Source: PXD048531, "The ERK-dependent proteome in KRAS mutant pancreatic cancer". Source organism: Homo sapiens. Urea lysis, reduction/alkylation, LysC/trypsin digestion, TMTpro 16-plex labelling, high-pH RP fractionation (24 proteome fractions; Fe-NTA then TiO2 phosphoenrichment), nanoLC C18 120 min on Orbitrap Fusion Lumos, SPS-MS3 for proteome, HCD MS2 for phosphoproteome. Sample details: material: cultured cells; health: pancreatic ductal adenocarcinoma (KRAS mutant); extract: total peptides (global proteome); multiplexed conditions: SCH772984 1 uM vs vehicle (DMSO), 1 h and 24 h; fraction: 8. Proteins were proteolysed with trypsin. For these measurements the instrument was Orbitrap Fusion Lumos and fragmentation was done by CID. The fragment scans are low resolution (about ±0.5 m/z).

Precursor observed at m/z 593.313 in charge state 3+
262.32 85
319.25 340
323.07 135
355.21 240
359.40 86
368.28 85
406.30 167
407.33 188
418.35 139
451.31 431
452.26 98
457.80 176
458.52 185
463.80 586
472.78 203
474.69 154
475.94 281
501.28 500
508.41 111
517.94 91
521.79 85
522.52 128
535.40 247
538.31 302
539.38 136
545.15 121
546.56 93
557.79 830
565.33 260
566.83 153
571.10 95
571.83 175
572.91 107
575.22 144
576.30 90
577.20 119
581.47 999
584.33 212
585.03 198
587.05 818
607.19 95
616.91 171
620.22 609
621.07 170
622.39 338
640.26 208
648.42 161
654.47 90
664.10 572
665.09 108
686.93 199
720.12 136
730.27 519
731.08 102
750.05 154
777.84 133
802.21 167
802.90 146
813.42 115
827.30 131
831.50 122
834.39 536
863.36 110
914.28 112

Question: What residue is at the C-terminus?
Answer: R = arginine.

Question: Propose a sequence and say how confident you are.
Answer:
1. [+304.2071]-VEGPGSLGLEESGSR	99%

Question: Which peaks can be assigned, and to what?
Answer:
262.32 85 y2
319.25 340 y3
323.07 135 ?
355.21 240 ?
359.40 86 ?
368.28 85 ?
406.30 167 y4
407.33 188 ?
418.35 139 ?
451.31 431 ?
452.26 98 ?
457.80 176 ?
458.52 185 ?
463.80 586 b7-H2O 2+
472.78 203 b7 2+
474.69 154 ?
475.94 281 ?
501.28 500 b8 2+
508.41 111 ?
517.94 91 y10 2+
521.79 85 ?
522.52 128 ?
535.40 247 y5
538.31 302 ?
539.38 136 ?
545.15 121 ?
546.56 93 y11 2+
557.79 830 b9 2+
565.33 260 ?
566.83 153 ?
571.10 95 ?
571.83 175 ?
572.91 107 ?
575.22 144 ?
576.30 90 ?
577.20 119 ?
581.47 999 ?
584.33 212 ?
585.03 198 ?
587.05 818 ?
607.19 95 ?
616.91 171 ?
620.22 609 ?
621.07 170 ?
622.39 338 b10 2+
640.26 208 ?
648.42 161 ?
654.47 90 ?
664.10 572 y6
665.09 108 y6 iso1
686.93 199 b11 2+
720.12 136 ?
730.27 519 b12 2+
731.08 102 ?
750.05 154 ?
777.84 133 ?
802.21 167 ?
802.90 146 ?
813.42 115 b6-H2O
827.30 131 ?
831.50 122 b6
834.39 536 y8
863.36 110 ?
914.28 112 ?